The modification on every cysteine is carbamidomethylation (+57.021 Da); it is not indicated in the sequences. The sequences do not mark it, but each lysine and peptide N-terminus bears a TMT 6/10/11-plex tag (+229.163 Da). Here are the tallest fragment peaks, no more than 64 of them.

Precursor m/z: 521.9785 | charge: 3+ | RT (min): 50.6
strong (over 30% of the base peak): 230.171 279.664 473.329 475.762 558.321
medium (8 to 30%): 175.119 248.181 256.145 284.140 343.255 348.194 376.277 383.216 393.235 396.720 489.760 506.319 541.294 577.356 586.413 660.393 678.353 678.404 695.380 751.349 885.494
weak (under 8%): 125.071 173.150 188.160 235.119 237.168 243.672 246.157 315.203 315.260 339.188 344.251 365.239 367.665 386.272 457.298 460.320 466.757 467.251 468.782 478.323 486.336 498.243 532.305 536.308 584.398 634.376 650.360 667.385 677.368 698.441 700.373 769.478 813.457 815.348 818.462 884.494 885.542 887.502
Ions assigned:
m/z 230.171: intact tag
m/z 235.119: internal HP
m/z 237.168: y2++
m/z 256.145: internal PW-CO
m/z 279.664: b3++
m/z 284.140: internal PW
m/z 339.188: b4-H2O++
m/z 348.194: b4++
m/z 376.277: y1
m/z 386.272: b1
m/z 396.720: b5++
m/z 473.329: y2
m/z 489.760: b6++
m/z 541.294: b3-NH3
m/z 558.321: b3
m/z 586.413: y3
m/z 667.385: a4
m/z 677.368: b4-H2O
m/z 678.353: b4-NH3
m/z 695.380: b4
Hits:
- RGDHPWIPK, confident, 99%
Modifications: only the fixed ones
Mass error: +3.2 ppm
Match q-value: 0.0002
Protein match: Microtubule-associated protein 6 (Map6, Q7TSJ2)
Protein positions: 166-174
Protein's organism: Mus musculus
Precursor neutral mass: 1562.914 Da
Residues the ladder does not order: G2-D3

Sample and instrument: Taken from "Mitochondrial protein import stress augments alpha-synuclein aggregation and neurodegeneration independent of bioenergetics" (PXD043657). Organism(s): Mus musculus. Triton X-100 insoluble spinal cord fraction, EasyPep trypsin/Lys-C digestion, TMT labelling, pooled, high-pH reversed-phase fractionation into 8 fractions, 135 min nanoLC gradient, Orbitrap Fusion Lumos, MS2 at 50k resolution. Recorded for this sample: material: spinal cord, Triton X-100 insoluble fraction; extract: 0.5% Triton X-100 insoluble fraction. The digest was prepared with trypsin. The instrument in this experiment was Orbitrap Fusion Lumos.